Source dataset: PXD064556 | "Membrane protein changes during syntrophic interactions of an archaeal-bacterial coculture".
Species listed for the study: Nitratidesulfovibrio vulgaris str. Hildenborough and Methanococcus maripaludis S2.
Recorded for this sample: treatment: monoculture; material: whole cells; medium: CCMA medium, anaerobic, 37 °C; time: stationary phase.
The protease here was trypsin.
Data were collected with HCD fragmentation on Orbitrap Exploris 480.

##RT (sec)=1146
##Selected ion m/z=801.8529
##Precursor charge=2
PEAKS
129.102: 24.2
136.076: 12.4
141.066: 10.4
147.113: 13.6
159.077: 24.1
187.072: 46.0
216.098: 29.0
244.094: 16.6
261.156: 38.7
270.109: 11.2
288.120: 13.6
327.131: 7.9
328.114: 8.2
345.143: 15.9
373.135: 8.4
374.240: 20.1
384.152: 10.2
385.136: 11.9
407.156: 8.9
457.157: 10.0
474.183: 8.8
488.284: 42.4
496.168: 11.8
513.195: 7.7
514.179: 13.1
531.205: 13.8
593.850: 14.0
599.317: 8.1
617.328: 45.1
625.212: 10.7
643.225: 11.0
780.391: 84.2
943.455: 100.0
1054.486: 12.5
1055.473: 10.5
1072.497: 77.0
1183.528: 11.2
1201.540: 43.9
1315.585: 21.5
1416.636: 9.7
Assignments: y1 at 147.11; y2 at 261.16; y3 at 374.24; y4 at 488.28; y5 at 617.33; y6 at 780.39; y7 at 943.46; y8 at 1072.50; y9 at 1201.54; y10 at 1315.59; y11 at 1416.64; b2 at 187.07; b3 at 288.12; b5 at 531.21; y1-H2O at 129.10; y5-H2O at 599.32; y8-H2O at 1054.49; y8-NH3 at 1055.47; y9-H2O at 1183.53; b3-H2O at 270.11; b4-H2O at 384.15; b4-NH3 at 385.14; b5-H2O at 513.20; b5-NH3 at 514.18; b6-NH3 at 643.23; a2 at 159.08; int(TN) at 216.10; int(NE) at 244.09; int(ETN-H2O) at 327.13; int(ETN) at 345.14; int(NEE) at 373.14; int(YEN) at 407.16; int(ETNE) at 474.18; imm. Y at 136.08
Proposed peptide: GETNEEYYENLNK (confidence 0.99)
Mods: none
Chemical formula: C68H99N17O28
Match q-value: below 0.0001
Organism: Methanococcus maripaludis
Observed mass: 1601.691 Da
Order taken from the database: G1-E2